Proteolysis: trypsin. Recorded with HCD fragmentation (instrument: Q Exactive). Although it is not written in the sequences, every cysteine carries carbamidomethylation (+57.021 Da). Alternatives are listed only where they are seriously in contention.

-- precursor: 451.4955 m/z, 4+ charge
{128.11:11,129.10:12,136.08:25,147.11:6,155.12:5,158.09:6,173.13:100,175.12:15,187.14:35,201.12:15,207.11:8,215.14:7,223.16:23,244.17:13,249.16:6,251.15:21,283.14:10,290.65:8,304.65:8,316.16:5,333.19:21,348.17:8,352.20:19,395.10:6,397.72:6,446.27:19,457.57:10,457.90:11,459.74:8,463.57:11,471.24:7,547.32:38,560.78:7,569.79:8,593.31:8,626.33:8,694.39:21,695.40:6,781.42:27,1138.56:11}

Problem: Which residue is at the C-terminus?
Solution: The residue is arginine (R).

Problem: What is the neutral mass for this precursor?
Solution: Applying (m/z − 1.00728) × 4 yields 1801.953 Da.

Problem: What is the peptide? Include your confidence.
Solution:
1. TVTLHIYGHSFTLSAR (prob. 0.99)

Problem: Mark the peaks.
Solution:
- 173.13: a2
- 547.32: y5
- 187.14: internal TL-CO
- 781.42: y7
- 136.08: Imm-Y
- 223.16: internal LH-CO
- 333.19: y3
- 694.39: y6
- 251.15: internal LH
- 446.27: y4
- 352.20: internal TLH
- 201.12: b2
- 175.12: y1
- 463.57: y12+++
- 1138.56: y10
- 459.74: y8++
- 626.33: y11++
- 569.79: y10++
- 215.14: internal TL
- 471.24: internal HIYG
- 560.78: y10-H2O++
- 158.09: y1-NH3
- 316.16: y3-NH3

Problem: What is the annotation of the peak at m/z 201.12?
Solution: The annotation at m/z 201.12 is b2, which stands for the first 2 residues (TV), charge 1+.

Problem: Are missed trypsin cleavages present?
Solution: Missed cleavages: none.

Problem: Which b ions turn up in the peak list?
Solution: b2.